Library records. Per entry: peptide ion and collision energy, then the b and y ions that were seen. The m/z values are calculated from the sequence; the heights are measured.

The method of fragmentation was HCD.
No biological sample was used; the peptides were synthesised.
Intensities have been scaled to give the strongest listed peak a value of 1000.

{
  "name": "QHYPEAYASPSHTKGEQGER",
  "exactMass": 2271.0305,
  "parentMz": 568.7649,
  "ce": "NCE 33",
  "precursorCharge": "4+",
  "mz": [175.119, 266.125, 328.145, 347.841, 361.183, 363.664, 376.851, 402.204, 409.202, 429.188, 438.213, 445.196, 452.728, 461.892, 480.714, 489.242, 516.246, 521.257, 526.241, 564.773, 613.300, 615.290, 618.284, 655.283, 656.816, 669.645, 675.306, 692.334, 726.321, 773.866, 803.401, 809.384, 873.906, 889.384, 904.448, 922.432, 960.421, 1041.507, 1128.539, 1225.592],
  "i": [86, 167, 49, 44, 58, 53, 26, 8, 261, 330, 135, 68, 51, 28, 13, 78, 11, 266, 10, 265, 1000, 80, 32, 106, 737, 12, 294, 708, 398, 315, 224, 172, 60, 120, 280, 31, 30, 47, 57, 26],
  "assignment": ["y1", "b2", "b5++", "y9+++", "y3", "b6++", "y10+++", "y7++", "y11+++", "b3", "y12+++", "b7++", "y8++", "y13+++", "b8++", "y4", "y14+++", "y9++", "b4", "y10++", "y11++", "y17+++", "y5", "b5", "y12++", "y18+++", "y6", "y13++", "b6", "y14++", "y7", "y15++", "y16++", "b7", "y8", "y17++", "b8", "y9", "y10", "y11"]
}

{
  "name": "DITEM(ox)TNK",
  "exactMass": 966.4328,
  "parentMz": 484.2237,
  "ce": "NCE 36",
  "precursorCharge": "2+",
  "mz": [147.113, 229.118, 261.156, 362.203, 509.239, 638.281, 739.329],
  "i": [743, 249, 252, 329, 209, 209, 1000],
  "assignment": ["y1", "b2", "y2", "y3", "y4", "y5", "y6"]
}

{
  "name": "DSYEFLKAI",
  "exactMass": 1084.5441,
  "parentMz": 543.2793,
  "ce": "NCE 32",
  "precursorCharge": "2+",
  "mz": [132.102, 203.066, 203.139, 331.234, 366.130, 442.250, 444.318, 495.172, 591.386, 642.241, 720.429, 755.325, 883.492, 954.457],
  "i": [395, 385, 365, 1000, 135, 56, 362, 261, 795, 161, 686, 94, 216, 243],
  "assignment": ["y1", "b2", "y2", "y3", "b3", "y7++", "y4", "b4", "y5", "b5", "y6", "b6", "y7", "b8"]
}

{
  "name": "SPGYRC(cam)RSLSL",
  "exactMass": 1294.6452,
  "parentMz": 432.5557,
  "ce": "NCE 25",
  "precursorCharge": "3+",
  "mz": [132.102, 185.092, 219.134, 439.208, 482.725, 527.777, 539.267, 556.287, 561.278, 582.783, 604.814, 735.382],
  "i": [79, 58, 36, 8, 21, 48, 137, 1000, 6, 240, 627, 5],
  "assignment": ["y1", "b2", "y2", "b7++", "b8++", "y8++", "b9++", "y9++", "b5", "b10++", "y10++", "y6"]
}

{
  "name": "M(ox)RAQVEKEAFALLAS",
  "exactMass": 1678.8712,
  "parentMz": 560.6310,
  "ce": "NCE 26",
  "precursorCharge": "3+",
  "mz": [106.050, 177.087, 290.171, 304.144, 366.179, 375.181, 494.748, 503.239, 530.266, 602.308, 603.800, 639.319, 695.861, 731.350, 752.403, 787.922, 859.445, 988.488, 1059.525],
  "i": [70, 169, 12, 14, 3, 7, 17, 31, 26, 63, 28, 362, 1000, 92, 306, 29, 23, 20, 6],
  "assignment": ["y1", "y2", "y3", "b2", "b6++", "b3", "b8++", "b4", "b9++", "b5", "b10++", "b11++", "b12++", "b6", "b13++", "b14++", "b7", "b8", "b9"]
}

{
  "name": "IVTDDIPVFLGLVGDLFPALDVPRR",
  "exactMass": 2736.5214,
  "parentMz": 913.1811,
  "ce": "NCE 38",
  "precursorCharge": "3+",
  "mz": [175.119, 213.160, 314.207, 428.273, 462.275, 527.341, 544.261, 592.351, 642.368, 657.345, 784.451, 812.962, 923.542, 943.038, 992.573, 1041.099, 1070.611, 1097.641, 1155.154, 1183.695, 1212.668, 1263.192, 1355.743, 1454.811],
  "i": [563, 469, 86, 197, 130, 768, 127, 203, 75, 61, 55, 162, 199, 146, 78, 1000, 88, 231, 108, 284, 65, 210, 89, 96],
  "assignment": ["y1", "b2", "b3", "y3", "y8++", "y4", "b5", "y10++", "y5", "b6", "y14++", "y15++", "y8", "y17++", "y18++", "y19++", "y9", "y20++", "y21++", "y10", "y22++", "y23++", "y12", "y13"]
}

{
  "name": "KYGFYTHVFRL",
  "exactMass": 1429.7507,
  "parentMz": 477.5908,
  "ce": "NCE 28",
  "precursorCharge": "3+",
  "mz": [132.102, 267.674, 288.203, 292.166, 336.203, 349.187, 380.687, 386.727, 435.271, 449.216, 468.259, 496.255, 498.751, 534.340, 541.793, 570.303, 651.835, 659.319, 671.399, 760.366, 772.446, 897.425, 935.510, 1082.578, 1139.600],
  "i": [8, 9, 41, 42, 249, 7, 4, 108, 316, 121, 168, 36, 24, 442, 114, 726, 1000, 52, 234, 66, 141, 15, 68, 11, 12],
  "assignment": ["y1", "y4++", "y2", "b2", "y5++", "b3", "b6++", "y6++", "y3", "b7++", "y7++", "b4", "b8++", "y4", "y8++", "y9++", "y10++", "b5", "y5", "b6", "y6", "b7", "y7", "y8", "y9"]
}